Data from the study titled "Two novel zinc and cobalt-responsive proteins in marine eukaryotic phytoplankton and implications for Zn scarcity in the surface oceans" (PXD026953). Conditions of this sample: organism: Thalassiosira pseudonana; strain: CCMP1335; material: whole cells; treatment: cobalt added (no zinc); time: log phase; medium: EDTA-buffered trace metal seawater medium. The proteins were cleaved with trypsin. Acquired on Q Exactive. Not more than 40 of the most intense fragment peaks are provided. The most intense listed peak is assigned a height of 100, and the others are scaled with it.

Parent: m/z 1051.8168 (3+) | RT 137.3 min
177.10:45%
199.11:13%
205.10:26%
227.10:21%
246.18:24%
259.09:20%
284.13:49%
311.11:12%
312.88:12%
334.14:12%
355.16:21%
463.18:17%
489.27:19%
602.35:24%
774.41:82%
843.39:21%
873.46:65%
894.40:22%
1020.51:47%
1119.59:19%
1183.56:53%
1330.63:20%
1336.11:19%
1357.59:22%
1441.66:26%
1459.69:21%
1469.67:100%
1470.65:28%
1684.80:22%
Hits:
1. GFEEIINGEHDDLPEGAFYM[Oxidation]VGDINEVK - 90%
Modified residues: oxidation on M20
Formula: C139H205N33O49S
Matched intensity: 84%
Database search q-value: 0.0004
Protein: ATP synthase subunit beta (THAPS_41256, B5YP88)
Position in protein: 465-492
Neutral mass: 3152.429 Da
Order not shown by the fragments: G1-F2, I5-L13, P14-A17, G22-D23, N25-E26, V27-K28
Peak annotations: 177.10: a2 | 199.11: int PE-CO | 205.10: b2 | 227.10: int PE | 246.18: y2 | 259.09: int EE | 284.13: int PEG | 311.11: int YM[Oxidation] | 334.14: b3 | 355.16: int PEGA | 463.18: b4 | 489.27: y4 | 602.35: y5 | 774.41: y7 | 843.39: b8-NH3 | 873.46: y8 | 1020.51: y9 | 1183.56: y10 | 1330.63: y11 | 1441.66: y13-NH3 | 1469.67: b13 | 1684.80: y15